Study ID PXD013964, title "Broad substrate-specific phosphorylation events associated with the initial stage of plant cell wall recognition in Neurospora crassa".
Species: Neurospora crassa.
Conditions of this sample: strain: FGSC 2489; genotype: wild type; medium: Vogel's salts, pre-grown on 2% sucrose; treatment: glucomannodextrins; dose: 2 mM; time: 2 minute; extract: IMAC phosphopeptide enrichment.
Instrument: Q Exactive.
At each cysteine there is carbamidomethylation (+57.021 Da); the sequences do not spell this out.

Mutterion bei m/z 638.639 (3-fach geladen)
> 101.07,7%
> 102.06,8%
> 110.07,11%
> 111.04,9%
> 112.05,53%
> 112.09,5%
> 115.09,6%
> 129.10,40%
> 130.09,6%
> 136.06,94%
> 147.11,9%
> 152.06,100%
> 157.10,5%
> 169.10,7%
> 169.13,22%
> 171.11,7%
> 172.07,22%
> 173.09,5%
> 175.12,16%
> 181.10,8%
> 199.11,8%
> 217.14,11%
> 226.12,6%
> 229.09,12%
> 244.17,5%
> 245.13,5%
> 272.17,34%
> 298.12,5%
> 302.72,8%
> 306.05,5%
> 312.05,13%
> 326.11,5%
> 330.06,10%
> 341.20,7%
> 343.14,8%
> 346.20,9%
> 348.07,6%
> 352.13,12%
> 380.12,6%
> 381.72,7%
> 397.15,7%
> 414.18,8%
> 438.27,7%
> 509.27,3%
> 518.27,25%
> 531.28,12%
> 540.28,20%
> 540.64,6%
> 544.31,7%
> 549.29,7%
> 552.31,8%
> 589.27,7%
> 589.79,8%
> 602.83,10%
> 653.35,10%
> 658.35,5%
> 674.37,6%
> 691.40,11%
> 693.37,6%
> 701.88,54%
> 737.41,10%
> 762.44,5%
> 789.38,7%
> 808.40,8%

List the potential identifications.
NGGNAPTTGNAVAPPRPS[Phospho]R - 0.99

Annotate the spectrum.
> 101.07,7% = ?
> 102.06,8% = ?
> 110.07,11% = ?
> 111.04,9% = ?
> 112.05,53% = ?
> 112.09,5% = R-NH3 immonium
> 115.09,6% = ?
> 129.10,40% = ?
> 130.09,6% = ?
> 136.06,94% = ?
> 147.11,9% = ?
> 152.06,100% = ?
> 157.10,5% = ?
> 169.10,7% = ?
> 169.13,22% = ?
> 171.11,7% = ?
> 172.07,22% = b2
> 173.09,5% = ?
> 175.12,16% = y1
> 181.10,8% = ?
> 199.11,8% = ?
> 217.14,11% = ?
> 226.12,6% = ?
> 229.09,12% = b3
> 244.17,5% = ?
> 245.13,5% = ?
> 272.17,34% = ?
> 298.12,5% = ?
> 302.72,8% = ?
> 306.05,5% = ?
> 312.05,13% = ?
> 326.11,5% = b4-NH3
> 330.06,10% = ?
> 341.20,7% = y3-H3PO4
> 343.14,8% = b4
> 346.20,9% = y6-H3PO4²⁺
> 348.07,6% = ?
> 352.13,12% = ?
> 380.12,6% = ?
> 381.72,7% = y7-H3PO4²⁺
> 397.15,7% = b5-NH3
> 414.18,8% = b5
> 438.27,7% = ?
> 509.27,3% = ?
> 518.27,25% = ?
> 531.28,12% = ?
> 540.28,20% = ?
> 540.64,6% = ?
> 544.31,7% = ?
> 549.29,7% = ?
> 552.31,8% = y11-H3PO4²⁺
> 589.27,7% = ?
> 589.79,8% = ?
> 602.83,10% = y12-H3PO4²⁺
> 653.35,10% = y13-H3PO4²⁺
> 658.35,5% = ?
> 674.37,6% = ?
> 691.40,11% = y6-H3PO4
> 693.37,6% = ?
> 701.88,54% = y14-H3PO4²⁺
> 737.41,10% = y15-H3PO4²⁺
> 762.44,5% = y7-H3PO4
> 789.38,7% = y6
> 808.40,8% = ?